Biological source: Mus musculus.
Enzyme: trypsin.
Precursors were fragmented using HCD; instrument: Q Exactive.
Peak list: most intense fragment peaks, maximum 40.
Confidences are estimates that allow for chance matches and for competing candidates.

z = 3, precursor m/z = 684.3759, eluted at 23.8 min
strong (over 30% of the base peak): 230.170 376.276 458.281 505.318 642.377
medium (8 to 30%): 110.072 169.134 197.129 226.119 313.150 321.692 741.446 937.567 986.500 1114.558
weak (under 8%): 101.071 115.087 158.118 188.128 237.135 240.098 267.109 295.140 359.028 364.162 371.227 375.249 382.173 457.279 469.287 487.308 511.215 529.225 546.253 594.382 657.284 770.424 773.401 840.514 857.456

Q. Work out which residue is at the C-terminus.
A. The residue is lysine (K).

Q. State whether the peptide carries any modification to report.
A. Yes, the following: a TMT 6/10/11-plex tag on the N-terminus, succinylation on K1 and a TMT 6/10/11-plex tag on K13.

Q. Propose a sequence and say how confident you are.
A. (+229.16)-K(+100.02)PQSSEQPVVHEK(+229.16)
Confidence: highly likely

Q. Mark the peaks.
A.
- 101.071: immonium Q
- 110.072: immonium H
- 169.134: PV-CO internal
- 197.129: PV internal
- 226.119: PQ internal
- 230.170: intact tag
- 237.135: VH internal
- 267.109: HE internal
- 295.140: PQS-H2O internal
- 313.150: PQS internal
- 321.692: y3 2+
- 371.227: y4 2+
- 376.276: y1
- 458.281: b1
- 469.287: y6 2+
- 487.308: y2-H2O
- 505.318: y2
- 529.225: PQSSE internal
- 642.377: y3
- 657.284: PQSSEQ internal
- 741.446: y4
- 770.424: b4
- 840.514: y5
- 857.456: b5
- 937.567: y6
- 986.500: b6
- 1114.558: b7

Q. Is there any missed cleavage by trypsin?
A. It has none.

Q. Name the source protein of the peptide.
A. Calpastatin (Cast, P51125), residues 117 to 129.

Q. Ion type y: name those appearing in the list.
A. y1, y2, y3, y4, y5 and y6.